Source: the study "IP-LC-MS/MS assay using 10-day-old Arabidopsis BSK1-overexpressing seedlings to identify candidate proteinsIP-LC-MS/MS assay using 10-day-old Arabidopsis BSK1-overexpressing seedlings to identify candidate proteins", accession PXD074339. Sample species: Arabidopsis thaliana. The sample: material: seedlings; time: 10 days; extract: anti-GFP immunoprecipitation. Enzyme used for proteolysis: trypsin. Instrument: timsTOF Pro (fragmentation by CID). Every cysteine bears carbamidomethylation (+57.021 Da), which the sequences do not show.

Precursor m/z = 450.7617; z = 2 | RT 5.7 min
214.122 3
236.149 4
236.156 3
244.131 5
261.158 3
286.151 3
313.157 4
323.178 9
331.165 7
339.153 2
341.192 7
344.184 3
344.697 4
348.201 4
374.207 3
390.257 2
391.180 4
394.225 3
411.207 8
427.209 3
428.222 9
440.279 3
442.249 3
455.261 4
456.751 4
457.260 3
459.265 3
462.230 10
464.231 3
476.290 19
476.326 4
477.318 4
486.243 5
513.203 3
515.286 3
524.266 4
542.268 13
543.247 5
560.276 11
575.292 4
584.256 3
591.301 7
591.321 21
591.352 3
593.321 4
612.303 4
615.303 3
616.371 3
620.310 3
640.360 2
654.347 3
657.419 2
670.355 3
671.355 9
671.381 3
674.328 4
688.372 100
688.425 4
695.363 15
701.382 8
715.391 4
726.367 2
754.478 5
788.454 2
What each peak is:
ion	m/z
y2-NH3	244.131
y2	261.158
y3-NH3	331.165
y7^2	394.225
int PDKS	428.222
precursor-NH3^2	442.249
y4-NH3	459.265
y4	476.290
int PDKSN	542.268
y5	591.321
b6	640.360
y6-H2O	670.355
y6-NH3	671.355
y6	688.372
Candidate: LVPDKSNK (prob. 0.95)
Mods: none; Elemental formula: C39H69N11O13; Theoretical neutral mass: 899.5076 Da; Error: +1.3 ppm; Matched intensity: 48%; Bonds covered: 5 of 7; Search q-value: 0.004; Precursor neutral mass: 899.509 Da